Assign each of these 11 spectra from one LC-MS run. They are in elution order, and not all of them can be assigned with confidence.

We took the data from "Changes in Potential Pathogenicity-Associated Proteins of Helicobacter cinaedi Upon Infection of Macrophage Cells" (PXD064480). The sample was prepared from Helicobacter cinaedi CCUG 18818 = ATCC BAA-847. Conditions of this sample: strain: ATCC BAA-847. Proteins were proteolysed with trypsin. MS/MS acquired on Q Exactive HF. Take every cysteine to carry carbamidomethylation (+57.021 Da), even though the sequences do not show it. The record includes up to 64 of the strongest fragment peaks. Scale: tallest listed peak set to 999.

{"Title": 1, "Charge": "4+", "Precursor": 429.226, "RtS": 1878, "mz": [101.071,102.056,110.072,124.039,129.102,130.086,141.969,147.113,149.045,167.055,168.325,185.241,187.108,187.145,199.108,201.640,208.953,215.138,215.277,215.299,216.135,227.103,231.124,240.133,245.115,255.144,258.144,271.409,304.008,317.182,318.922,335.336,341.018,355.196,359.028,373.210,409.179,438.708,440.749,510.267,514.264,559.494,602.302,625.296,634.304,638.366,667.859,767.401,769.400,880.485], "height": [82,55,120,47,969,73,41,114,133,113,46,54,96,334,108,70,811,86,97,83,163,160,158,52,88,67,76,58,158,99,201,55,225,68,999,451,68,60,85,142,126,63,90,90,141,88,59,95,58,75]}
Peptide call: SKTLQEM(+15.99)LEKHPEK
Confidence: 99%
Theoretical neutral mass: 1712.8767 Da; Species: Helicobacter cinaedi
Peak assignments:
  129.102 y1-H2O
  373.210 y3
  216.135 b2
  510.267 y4
  634.304 y10-NH3++
  514.264 y8++
  110.072 Imm-H
  147.113 y1
  199.108 b2-NH3
  317.182 b3
  187.108 y3++
  767.401 y6
  638.366 y5
  440.749 y7++
  101.071 Imm-Q
  258.144 y2-H2O
  880.485 y7
  130.086 y1-NH3
  355.196 y3-H2O
  102.056 Imm-E

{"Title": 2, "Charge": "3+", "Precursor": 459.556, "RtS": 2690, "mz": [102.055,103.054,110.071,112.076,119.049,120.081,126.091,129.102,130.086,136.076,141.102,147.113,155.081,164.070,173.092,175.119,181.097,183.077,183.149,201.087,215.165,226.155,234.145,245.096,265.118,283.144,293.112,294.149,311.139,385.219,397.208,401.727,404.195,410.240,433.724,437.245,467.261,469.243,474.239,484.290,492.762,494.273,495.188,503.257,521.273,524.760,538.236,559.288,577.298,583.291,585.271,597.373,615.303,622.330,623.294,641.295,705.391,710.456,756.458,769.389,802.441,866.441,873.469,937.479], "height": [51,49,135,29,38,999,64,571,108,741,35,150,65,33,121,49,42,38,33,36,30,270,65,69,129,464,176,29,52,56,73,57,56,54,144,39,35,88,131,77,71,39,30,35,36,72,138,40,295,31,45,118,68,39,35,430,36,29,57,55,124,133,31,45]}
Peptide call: FYEAPKPM(+15.99)YSK
Confidence: 99%
Theoretical neutral mass: 1375.6482 Da; Species: Helicobacter cinaedi
Peak assignments:
  120.081 Imm-F
  136.076 Imm-Y
  129.102 y1-H2O
  283.144 a2
  641.295 y5
  577.298 y5-CH4SO
  226.155 int(PK)
  293.112 int(YE)
  147.113 y1
  433.724 y7++
  866.441 y7
  265.118 int(YE-CO)
  802.441 y7-CH4SO
  173.092 int(EA-CO)
  130.086 y1-NH3
  469.243 y8++
  397.208 y3
  524.760 y9-H2O++
  245.096 int(PM(+15.99))
  615.303 y10++
  234.145 y2
  401.727 y7-CH4SO++
  769.389 y6
  311.139 b2
  102.055 Imm-E
  937.479 y8
  437.245 y8-CH4SO++
  183.077 int(EA-H2O)
  201.087 int(EA)
  705.391 y6-CH4SO
  495.188 int(PM(+15.99)YS)

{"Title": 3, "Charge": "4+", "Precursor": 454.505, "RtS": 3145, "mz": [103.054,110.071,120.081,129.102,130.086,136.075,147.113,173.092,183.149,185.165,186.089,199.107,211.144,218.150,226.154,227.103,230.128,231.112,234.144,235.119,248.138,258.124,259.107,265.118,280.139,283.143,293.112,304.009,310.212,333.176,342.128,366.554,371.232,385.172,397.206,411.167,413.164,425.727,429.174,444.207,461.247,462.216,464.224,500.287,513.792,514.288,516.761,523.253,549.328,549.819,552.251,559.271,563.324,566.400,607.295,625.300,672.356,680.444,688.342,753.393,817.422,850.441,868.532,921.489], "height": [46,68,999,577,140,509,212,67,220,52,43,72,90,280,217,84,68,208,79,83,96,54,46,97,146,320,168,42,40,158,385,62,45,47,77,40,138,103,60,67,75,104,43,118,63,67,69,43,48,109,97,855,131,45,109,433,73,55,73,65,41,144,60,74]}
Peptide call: QFSTNKKPIVLPEDAK
Confidence: 90%
Theoretical neutral mass: 1813.9938 Da
Peak assignments:
  120.081 Imm-F
  559.271 y5
  129.102 y1-H2O
  342.128 int(PED)
  218.150 y2
  147.113 y1
  333.176 y3
  280.139 y5++
  130.086 y1-NH3
  413.164 int(PEDA)
  563.324 b10-H2O++
  462.216 y4
  248.138 a2
  688.342 b6-H2O
  672.356 y6
  444.207 y4-H2O
  513.792 b9-H2O++
  258.124 b2-H2O
  259.107 b2-NH3
  817.422 b7-NH3
  310.212 int(PIV)
Probably mixed in: FYEAPKPMYSK, charge 3, m/z 454.23; its peaks: y2 234.144, y3 397.206, y5 625.300, y6 753.393, y7 850.441, y8 921.489

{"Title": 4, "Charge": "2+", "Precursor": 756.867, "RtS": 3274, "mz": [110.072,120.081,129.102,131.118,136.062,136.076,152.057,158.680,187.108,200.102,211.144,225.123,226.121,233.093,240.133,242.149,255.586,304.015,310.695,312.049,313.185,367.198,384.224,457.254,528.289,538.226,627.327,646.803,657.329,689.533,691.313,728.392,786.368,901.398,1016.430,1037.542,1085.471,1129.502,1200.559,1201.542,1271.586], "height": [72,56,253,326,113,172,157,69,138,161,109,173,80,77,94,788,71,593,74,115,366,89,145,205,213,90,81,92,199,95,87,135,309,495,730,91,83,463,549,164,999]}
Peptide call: LQESFGVESEPYK
Confidence: 60%
Peak assignments:
  1271.586 y11
  242.149 b2
  129.102 y1-H2O
  225.123 b2-NH3
  136.076 Imm-Y
  691.313 y12-H2O++
  120.081 Imm-F

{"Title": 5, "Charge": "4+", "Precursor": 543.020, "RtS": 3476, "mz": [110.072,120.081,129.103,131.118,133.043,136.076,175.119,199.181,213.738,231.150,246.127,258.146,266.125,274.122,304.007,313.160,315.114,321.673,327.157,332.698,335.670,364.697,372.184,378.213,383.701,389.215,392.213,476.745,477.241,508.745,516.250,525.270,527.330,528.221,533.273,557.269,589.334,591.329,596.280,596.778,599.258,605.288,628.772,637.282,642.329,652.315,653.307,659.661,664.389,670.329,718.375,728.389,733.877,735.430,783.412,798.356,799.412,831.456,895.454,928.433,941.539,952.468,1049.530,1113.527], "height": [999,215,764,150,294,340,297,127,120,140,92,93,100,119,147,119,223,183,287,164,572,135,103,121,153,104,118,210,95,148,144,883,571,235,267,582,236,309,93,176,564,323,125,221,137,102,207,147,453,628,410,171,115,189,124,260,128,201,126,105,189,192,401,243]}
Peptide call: KFEGAHLLCPGCAHGM(+15.99)IVR
Confidence: 99%
Theoretical neutral mass: 2168.0442 Da; Species: Helicobacter cinaedi
Peak assignments:
  110.072 Imm-H
  525.270 y10-CH4SO++
  670.329 b6
  557.269 y10++
  335.670 b6++
  527.330 y5-CH4SO
  664.389 y6-CH4SO
  1049.530 y10-CH4SO
  605.288 y11-CH4SO++
  591.329 y5
  175.119 y1
  133.043 Imm-C(cam)
  327.157 b6-NH3++
  533.273 b5
  1113.527 y10
  315.114 int(CPG)
  637.282 y11++
  120.081 Imm-F
  476.745 y9-CH4SO++
  653.307 b6-NH3
  735.430 y7-CH4SO
  728.389 y6
  332.698 y6-CH4SO++
  383.701 b7-NH3++
  508.745 y9++
  516.250 b5-NH3
  364.697 y6++
  799.412 y7
  895.454 y8-CH4SO
  628.772 y11-NH3++
  783.412 b7
  392.213 b7++
  652.315 b6-H2O
  266.125 int(GAH)

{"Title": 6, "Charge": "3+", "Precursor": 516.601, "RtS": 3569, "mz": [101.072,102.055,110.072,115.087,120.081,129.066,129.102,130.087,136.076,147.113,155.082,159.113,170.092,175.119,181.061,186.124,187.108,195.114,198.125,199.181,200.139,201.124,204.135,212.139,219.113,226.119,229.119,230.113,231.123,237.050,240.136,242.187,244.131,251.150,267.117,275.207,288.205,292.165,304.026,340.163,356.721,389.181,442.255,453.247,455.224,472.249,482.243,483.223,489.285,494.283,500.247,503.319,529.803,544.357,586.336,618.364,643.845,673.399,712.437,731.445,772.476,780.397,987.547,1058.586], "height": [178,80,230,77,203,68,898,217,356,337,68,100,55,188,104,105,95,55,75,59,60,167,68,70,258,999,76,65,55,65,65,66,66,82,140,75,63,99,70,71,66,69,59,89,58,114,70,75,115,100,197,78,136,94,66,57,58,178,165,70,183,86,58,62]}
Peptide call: NM(+15.99)DIASQVEQIKR
Confidence: 90%
Theoretical neutral mass: 1546.7773 Da; Species: Helicobacter cinaedi
Peak assignments:
  175.119 y1
  772.476 y6
  101.072 Imm-Q
  673.399 y5
  529.803 y9++
  494.283 y8++
  544.357 y4
  102.055 Imm-E
  586.336 y10++
  1058.586 y9
  200.139 y3-NH3++
  442.255 y7-NH3++
  643.845 y11++
  987.547 y8

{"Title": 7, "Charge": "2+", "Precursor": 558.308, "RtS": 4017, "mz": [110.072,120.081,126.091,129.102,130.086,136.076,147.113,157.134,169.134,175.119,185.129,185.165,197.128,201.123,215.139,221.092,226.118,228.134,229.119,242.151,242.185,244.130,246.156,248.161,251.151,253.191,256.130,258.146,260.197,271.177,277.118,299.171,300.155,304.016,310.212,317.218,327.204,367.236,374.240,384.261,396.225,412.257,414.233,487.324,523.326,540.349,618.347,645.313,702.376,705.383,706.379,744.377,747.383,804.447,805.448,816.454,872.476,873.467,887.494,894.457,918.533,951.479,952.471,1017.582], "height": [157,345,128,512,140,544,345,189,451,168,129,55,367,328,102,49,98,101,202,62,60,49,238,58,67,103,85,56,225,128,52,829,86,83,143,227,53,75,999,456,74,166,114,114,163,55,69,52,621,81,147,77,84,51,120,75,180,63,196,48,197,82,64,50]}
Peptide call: VEALSELAQR
Confidence: 90%
Theoretical neutral mass: 1114.5982 Da; Species: Helicobacter cinaedi
Peak assignments:
  201.123 a2
  229.119 b2
  887.494 y8
  175.119 y1
  300.155 b3
  816.454 y7

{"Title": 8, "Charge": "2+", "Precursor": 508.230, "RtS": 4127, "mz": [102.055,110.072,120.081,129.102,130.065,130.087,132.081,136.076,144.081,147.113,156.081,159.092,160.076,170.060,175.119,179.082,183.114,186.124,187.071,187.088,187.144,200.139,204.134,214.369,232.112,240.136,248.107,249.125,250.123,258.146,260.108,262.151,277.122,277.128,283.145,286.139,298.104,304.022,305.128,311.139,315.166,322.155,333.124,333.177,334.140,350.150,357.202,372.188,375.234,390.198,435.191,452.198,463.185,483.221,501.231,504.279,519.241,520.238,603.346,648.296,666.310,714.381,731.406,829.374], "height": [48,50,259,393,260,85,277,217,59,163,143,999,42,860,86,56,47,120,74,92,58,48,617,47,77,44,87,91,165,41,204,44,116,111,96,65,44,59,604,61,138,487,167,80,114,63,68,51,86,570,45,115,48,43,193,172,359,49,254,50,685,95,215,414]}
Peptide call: WYFEGEGK
Confidence: 99%
Theoretical neutral mass: 1014.4447 Da; Species: Helicobacter cinaedi
Peak assignments:
  159.092 Imm-W
  666.310 y6
  204.134 y2
  390.198 y4
  322.155 a2
  829.374 y7
  129.102 y1-H2O
  519.241 y5
  120.081 Imm-F
  136.076 Imm-Y
  501.231 y5-H2O
  147.113 y1
  315.166 y3-H2O
  186.124 y2-H2O
  334.140 int(FEG)
  283.145 int(YF-CO)
  187.088 y4-NH3++
  130.087 y1-NH3
  333.177 y3
  187.071 int(EG)
  350.150 b2
  311.139 int(YF)
  372.188 y4-H2O
  648.296 y6-H2O
  102.055 Imm-E
  463.185 int(FEGE)

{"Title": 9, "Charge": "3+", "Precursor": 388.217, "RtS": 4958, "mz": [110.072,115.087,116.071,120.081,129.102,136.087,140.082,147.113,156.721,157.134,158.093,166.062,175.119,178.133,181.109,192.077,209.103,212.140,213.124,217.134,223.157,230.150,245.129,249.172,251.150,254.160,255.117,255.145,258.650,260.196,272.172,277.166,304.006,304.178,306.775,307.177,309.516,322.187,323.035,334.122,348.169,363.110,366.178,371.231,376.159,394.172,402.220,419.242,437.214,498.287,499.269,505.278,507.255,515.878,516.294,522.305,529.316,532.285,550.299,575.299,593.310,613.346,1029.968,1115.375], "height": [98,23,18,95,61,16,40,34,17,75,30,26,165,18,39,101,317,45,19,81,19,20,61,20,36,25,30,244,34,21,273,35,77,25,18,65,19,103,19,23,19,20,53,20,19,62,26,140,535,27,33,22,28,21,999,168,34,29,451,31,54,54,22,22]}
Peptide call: AHLDLPPFPR
Confidence: 99%
Theoretical neutral mass: 1161.6295 Da; Species: Helicobacter cinaedi
Peak assignments:
  516.294 y4
  437.214 b4
  550.299 b5
  209.103 b2
  272.172 y2
  255.145 y2-NH3
  522.305 a5
  175.119 y1
  419.242 y3
  322.187 b3
  110.072 Imm-H
  120.081 Imm-F
  217.134 int(PF-CO)
  307.177 y5++
  245.129 int(PF)
  613.346 y5
  366.178 int(HLD)
  181.109 a2
  251.150 int(HL)
  258.650 y4++
  499.269 y4-NH3
  158.093 y1-NH3
  532.285 b5-H2O
  254.160 y2-H2O
  304.178 b3-H2O
  223.157 int(HL-CO)

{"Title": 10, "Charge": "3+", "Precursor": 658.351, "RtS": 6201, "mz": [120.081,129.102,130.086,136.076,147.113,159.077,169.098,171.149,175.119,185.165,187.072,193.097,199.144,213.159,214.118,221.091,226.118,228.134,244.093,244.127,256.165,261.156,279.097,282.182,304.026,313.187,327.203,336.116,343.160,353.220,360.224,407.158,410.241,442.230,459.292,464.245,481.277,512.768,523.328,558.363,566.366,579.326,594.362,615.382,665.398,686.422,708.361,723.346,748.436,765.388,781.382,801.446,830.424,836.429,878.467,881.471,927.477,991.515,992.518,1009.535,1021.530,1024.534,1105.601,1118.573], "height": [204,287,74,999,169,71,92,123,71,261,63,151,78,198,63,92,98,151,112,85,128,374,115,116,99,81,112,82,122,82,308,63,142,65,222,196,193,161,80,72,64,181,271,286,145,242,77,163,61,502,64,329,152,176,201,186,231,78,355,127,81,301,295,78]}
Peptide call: KQDFGFILPPPQSELEK
Confidence: 90%
Theoretical neutral mass: 1972.0306 Da; Species: Helicobacter cinaedi
Peak assignments:
  1024.534 y9
  129.102 y1-H2O
  927.477 y8
  120.081 b2-H2O++
  464.245 y8++
  836.429 b7
  147.113 y1
  723.346 b6
  512.768 y9++
  830.424 y7
  130.086 y1-NH3
Probably mixed in: APLAQIATNAGYDAGVVVNK, charge 3, m/z 658.02; its peaks: b2 169.098, y2 261.156, b3 282.182, b4 353.220, y3 360.224, y4 459.292, b5 481.277, y5 558.363, b6 594.362, y6 615.382, b7 665.398, y7 686.422, y8 801.446, y10 1021.530

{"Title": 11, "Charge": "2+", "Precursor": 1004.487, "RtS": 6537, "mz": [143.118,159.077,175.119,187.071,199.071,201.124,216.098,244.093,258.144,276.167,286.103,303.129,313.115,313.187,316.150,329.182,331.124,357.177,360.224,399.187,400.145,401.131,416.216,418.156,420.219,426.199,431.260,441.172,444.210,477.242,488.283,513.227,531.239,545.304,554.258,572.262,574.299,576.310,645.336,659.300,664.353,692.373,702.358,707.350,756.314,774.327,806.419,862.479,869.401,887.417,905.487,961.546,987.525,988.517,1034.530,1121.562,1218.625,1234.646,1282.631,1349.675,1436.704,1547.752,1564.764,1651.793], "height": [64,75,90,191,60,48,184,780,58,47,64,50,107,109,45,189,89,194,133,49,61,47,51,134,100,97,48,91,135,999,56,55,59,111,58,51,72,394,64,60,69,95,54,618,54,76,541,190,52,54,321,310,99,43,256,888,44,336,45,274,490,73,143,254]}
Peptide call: DAGLSQSDISEVVMVGGSTR
Confidence: 99%
Theoretical neutral mass: 2006.9579 Da; Species: Helicobacter cinaedi
Peak assignments:
  477.242 y5
  1121.562 y11
  244.093 b3
  707.350 y7
  806.419 y8
  1436.704 y14
  576.310 y6
  1234.646 y12
  905.487 y9
  1349.675 y13
  1034.530 y10
  1651.793 y16
  357.177 b4
  187.071 b2
  329.182 a4
  216.098 a3
  1564.764 y15
  444.210 b5
  418.156 int(SQSD)
  313.115 int(QSD-H2O)
  420.219 y4
  426.199 b5-H2O
  175.119 y1
  331.124 int(QSD)
  774.327 b8
  159.077 a2
  659.300 b7
  554.258 b6-H2O
  258.144 int(GLS)
  756.314 b8-H2O
  887.417 b9
  869.401 b9-H2O
  572.262 b6
  416.216 a5
  303.129 int(SQS)
  201.124 int(LS)
  276.167 y2
  316.150 int(SDI)